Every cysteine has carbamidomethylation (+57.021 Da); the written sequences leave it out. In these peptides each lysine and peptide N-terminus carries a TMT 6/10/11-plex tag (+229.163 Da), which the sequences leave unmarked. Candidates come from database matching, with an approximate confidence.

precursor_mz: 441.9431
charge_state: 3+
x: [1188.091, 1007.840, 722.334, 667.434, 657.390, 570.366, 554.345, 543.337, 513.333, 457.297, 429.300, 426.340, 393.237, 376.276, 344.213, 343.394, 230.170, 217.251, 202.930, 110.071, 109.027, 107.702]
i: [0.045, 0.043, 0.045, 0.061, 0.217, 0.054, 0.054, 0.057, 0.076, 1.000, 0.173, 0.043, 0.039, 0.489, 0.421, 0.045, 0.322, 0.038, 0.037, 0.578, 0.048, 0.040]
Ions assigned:
ion	m/z
y1	376.276
y2	513.333
y4	657.390
b1	344.213
b2	457.297
b3	554.345
b4	667.434
a2	429.300
immonium H	110.071
cleaved tag	230.170
Proposed sequence: NLPISGHK (near certain, 99%)
Modifications: only the fixed ones
Elemental formula: C54[13C]8H104N14[15N]2O15
Calculated mass: 1322.8076 Da
Cleavages seen: 6 of 7
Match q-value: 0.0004
Organism: Homo sapiens
Precursor neutral mass: 1322.807 Da
Specificity: one end was not made by the enzyme

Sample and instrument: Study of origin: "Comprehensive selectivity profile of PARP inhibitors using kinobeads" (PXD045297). The sample was taken from Homo sapiens. Kinobeads competition pull-down with PARP inhibitors (olaparib, talazoparib, niraparib) in a lysate mix of human cell lines and placenta, in a 9-point dose-response with TMT quantification. The aim is to find kinase off-targets of each inhibitor. Recorded for this sample: material: lysate mix of HEK293, K-562, HepG2 cells and placenta; method: kinobeads pull-down, TMT labelled. Proteins were digested with trypsin.